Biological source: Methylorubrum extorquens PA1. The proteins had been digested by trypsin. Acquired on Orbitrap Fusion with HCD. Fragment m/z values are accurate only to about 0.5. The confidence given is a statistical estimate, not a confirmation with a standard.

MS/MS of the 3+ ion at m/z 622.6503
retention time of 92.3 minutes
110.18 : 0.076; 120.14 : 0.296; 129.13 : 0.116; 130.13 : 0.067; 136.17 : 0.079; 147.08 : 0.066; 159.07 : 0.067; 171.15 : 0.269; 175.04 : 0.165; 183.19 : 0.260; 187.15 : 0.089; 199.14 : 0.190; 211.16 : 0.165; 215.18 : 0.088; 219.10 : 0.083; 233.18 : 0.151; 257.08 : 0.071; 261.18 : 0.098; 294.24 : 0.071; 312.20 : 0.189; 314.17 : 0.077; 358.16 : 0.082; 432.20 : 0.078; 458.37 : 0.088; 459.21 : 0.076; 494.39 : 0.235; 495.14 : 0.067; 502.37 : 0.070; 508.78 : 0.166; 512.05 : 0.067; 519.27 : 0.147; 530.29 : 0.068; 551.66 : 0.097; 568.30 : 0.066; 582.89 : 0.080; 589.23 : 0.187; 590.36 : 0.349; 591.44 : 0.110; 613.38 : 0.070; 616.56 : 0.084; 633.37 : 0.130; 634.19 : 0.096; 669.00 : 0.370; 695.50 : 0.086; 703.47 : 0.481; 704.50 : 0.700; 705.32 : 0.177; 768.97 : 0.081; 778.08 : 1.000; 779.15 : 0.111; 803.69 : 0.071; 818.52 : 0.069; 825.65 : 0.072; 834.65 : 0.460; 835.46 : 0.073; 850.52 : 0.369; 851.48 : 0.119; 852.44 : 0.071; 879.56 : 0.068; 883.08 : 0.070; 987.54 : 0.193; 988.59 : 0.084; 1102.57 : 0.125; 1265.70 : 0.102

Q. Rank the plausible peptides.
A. TPLFAAYDHFLASWAR [confident]

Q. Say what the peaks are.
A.
175.04 y1
432.20 y3
519.27 y4
590.36 y5
703.47 y6
850.52 y7
987.54 y8
494.39 y8++
1102.57 y9
551.66 y9++
1265.70 y10
633.37 y10++
669.00 y11++
704.50 y12++
778.08 y13++
834.65 y14++
883.08 y15++
589.23 y15+++
199.14 b2
312.20 b3
530.29 b5
879.56 b8
508.78 b9++
695.50 y12-H2O++
768.97 y13-H2O++
825.65 y14-H2O++
294.24 b3-H2O
171.15 a2
110.18 Imm-H
120.14 Imm-F
136.17 Imm-Y
159.07 Imm-W
591.44 y5 isotope
851.48 y7 isotope
988.59 y8 isotope